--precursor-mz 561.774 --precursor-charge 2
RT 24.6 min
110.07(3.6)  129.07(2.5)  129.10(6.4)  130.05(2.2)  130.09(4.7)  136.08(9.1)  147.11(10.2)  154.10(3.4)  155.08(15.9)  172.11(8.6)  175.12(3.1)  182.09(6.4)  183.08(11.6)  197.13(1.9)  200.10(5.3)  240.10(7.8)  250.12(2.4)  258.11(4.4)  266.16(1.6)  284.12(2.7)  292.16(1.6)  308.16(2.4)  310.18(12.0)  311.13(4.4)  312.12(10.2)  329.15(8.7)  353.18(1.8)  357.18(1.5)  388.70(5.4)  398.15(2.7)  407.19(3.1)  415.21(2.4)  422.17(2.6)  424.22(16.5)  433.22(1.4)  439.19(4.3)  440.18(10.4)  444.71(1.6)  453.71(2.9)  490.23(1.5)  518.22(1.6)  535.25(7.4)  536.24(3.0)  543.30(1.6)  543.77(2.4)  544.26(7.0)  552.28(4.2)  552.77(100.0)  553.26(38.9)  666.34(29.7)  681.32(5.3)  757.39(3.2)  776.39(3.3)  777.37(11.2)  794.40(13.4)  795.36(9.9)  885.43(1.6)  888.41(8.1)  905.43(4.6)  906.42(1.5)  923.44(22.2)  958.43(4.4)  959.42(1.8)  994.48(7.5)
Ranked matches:
1. QAEQLENYK, probability 99%
Modifications: none
Formula: C48H75N13O18
Calculated monoisotopic mass: 1121.5353 Da
Share of listed intensity explained: 84%
Bond coverage: 8 of 8
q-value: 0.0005
Annotation:
147.11 → y(1)
310.18 → y(2)
424.22 → y(3)
553.26 → y(4)
666.34 → y(5)
794.40 → y(6)
923.44 → y(7)
994.48 → y(8)
200.10 → b(2)
329.15 → b(3)
129.10 → y(1)-H2O
130.09 → y(1)-NH3
292.16 → y(2)-H2O
407.19 → y(3)-NH3
535.25 → y(4)-H2O
536.24 → y(4)-NH3
776.39 → y(6)-H2O
777.37 → y(6)-NH3
388.70 → y(6)-H2O++
905.43 → y(7)-H2O
906.42 → y(7)-NH3
453.71 → y(7)-NH3++
182.09 → b(2)-H2O
183.08 → b(2)-NH3
311.13 → b(3)-H2O
312.12 → b(3)-NH3
439.19 → b(4)-H2O
440.18 → b(4)-NH3
552.28 → b(5)-H2O
681.32 → b(6)-H2O
795.36 → b(7)-H2O
958.43 → b(8)-H2O
959.42 → b(8)-NH3
172.11 → a(2)
552.77 → prec-H2O++
240.10 → internal-EQ-H2O
258.11 → internal-EQ
357.18 → internal-LEN
136.08 → Imm-Y

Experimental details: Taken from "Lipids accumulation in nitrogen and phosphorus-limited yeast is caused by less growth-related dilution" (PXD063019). The study's record names Yarrowia lipolytica and Rhodotorula toruloides. Experimental condition: strain: IFO0880; material: cells; method: label-free data-dependent acquisition, Orbitrap Fusion Lumos. Cleaved with trypsin. Ion dissociation was performed by HCD.